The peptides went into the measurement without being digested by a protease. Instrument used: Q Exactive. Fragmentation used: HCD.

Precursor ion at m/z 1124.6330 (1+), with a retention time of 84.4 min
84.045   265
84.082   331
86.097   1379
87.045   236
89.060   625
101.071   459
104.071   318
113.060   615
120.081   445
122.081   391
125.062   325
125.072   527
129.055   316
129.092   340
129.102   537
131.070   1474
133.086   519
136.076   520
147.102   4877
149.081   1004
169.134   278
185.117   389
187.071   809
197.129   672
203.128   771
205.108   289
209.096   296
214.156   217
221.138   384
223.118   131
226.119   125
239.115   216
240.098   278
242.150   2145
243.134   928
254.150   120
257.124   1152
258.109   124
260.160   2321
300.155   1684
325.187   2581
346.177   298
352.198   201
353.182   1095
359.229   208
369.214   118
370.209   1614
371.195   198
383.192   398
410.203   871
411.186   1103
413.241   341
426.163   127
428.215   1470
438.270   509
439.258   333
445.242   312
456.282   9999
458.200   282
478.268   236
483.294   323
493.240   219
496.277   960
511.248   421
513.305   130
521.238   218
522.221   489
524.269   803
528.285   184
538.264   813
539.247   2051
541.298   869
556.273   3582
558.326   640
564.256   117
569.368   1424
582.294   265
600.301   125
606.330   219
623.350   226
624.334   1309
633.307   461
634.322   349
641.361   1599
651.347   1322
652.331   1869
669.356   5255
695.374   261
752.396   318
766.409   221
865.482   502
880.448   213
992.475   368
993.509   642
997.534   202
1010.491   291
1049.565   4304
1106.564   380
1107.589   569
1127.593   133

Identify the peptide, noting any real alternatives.
GEIQQIPVQL
Confidence: confident, 99%
Runners-up: none

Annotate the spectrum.
84.045 immonium E-18; 86.097 immonium L/I; 101.071 immonium Q; 169.134 int. PV-28; 187.071 b2; 197.129 int. PV; 242.150 y2-18; 243.134 int. EI; 257.124 int. QQ; 260.160 y2; 300.155 b3; 325.187 int. PVQ; 353.182 int. EIQ-18; 359.229 y3; 370.209 int. IQQ; 371.195 int. EIQ; 428.215 b4; 438.270 y4-18; 456.282 y4; 483.294 int. IQQI; 538.264 b5-18; 539.247 b5-17; 556.273 b5; 569.368 y5; 641.361 a6; 651.347 b6-18; 652.331 b6-17; 669.356 b6; 766.409 b7; 865.482 b8

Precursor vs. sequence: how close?
Computed m/z 1124.6310, giving +1.8 ppm error.

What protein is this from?
Nuclear transcription factor Y subunit gamma (NFYC, Q13952), residues 234 to 243.